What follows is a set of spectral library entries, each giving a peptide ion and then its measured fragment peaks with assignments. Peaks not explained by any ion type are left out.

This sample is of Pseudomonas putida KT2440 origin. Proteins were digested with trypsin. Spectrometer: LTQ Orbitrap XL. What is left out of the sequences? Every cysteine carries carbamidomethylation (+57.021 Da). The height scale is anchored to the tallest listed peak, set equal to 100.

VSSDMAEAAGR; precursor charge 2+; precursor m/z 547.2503
104.05;8.1 [immonium M]  159.11;65.9 [a2]  169.10;3.5 [b2-H2O]  187.11;59.4 [b2]  232.14;10.2 [y2]  256.13;6.8 [b3-H2O]  290.10;9.5 [int(SSD)]  303.18;3.9 [y3]  374.21;38.7 [y4]  445.20;11.1 [y9-H2O(2+)]
503.26;54.4 [y5]  574.29;100.0 [y6]  705.33;44.5 [y7]  820.36;28.9 [y8]  907.39;86.8 [y9]  994.42;60.7 [y10]
Estimated probability: 0.99

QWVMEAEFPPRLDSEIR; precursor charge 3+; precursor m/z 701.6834
175.12;19.1 [y1]  217.08;8.8 [int(SE)]  287.15;16.1 [a2]  288.20;43.2 [y2]  297.13;8.6 [b2-H2O]  397.19;10.0 [b3-NH3]  541.80;31.2 [y9(2+)]  615.33;20.4 [y10(2+)]  695.68;100.0 [p-H2O(3+)]  715.37;55.0 [y12(2+)]
779.90;51.5 [y13(2+)]  845.42;88.2 [y14(2+)]  894.95;88.3 [y15(2+)]
Estimated probability: 0.99